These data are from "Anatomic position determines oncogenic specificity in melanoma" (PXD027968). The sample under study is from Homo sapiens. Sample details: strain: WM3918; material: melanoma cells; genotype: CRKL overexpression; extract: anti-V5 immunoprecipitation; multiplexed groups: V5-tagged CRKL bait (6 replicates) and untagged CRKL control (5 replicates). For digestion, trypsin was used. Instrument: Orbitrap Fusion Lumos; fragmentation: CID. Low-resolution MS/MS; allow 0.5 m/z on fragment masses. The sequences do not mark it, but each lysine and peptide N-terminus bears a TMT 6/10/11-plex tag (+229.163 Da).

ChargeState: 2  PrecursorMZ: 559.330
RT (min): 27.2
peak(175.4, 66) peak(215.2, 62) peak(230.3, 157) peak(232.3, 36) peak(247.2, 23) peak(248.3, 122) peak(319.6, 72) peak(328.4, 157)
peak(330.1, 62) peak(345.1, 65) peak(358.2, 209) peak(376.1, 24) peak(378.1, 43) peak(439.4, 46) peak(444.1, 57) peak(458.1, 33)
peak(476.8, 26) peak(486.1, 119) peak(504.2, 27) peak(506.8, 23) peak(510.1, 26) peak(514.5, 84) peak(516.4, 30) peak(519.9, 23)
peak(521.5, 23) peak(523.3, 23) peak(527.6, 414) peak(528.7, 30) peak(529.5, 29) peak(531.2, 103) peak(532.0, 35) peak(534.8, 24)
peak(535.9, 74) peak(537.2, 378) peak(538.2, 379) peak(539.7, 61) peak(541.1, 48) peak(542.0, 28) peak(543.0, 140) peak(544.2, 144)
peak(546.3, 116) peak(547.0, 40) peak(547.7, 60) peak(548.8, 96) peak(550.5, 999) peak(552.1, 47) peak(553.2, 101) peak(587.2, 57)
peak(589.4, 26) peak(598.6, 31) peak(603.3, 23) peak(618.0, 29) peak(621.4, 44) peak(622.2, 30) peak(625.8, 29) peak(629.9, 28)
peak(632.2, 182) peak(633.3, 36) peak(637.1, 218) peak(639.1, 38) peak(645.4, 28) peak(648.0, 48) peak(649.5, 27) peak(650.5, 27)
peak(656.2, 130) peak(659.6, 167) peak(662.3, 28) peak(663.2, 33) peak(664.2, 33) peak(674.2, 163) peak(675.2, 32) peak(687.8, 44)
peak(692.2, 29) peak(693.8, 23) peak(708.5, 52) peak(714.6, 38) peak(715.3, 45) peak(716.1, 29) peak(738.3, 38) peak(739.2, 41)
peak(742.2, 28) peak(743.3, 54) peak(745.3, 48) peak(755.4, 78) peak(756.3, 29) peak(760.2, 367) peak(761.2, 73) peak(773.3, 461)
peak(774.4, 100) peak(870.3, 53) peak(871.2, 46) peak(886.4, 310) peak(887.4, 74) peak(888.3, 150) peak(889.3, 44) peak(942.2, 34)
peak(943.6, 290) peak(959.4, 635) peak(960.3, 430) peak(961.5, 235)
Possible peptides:
1. QQTSVIGR (confidence 0.99)
Modifications: only the fixed ones
Molecular formula: C44[13C]4H85N14[15N]O15
Bonds covered: 6 of 7
Protein: Pescadillo homolog (PES1, O00541)
Location: 383-390
Species: Homo sapiens
Order taken from the database: G7-R8
Peak identities:
345.1	y3
444.1	y4
531.2	y5
632.2	y6
760.2	y7
358.2	b1
486.1	b2
587.2	b3
674.2	b4
773.3	b5
886.4	b6
656.2	b4-H2O
755.4	b5-H2O
330.1	a1
458.1	a2
550.5	parent-H2O++
633.3	y6 iso1
675.2	b4 iso1
761.2	y7 iso1
774.4	b5 iso1
887.4	b6 iso1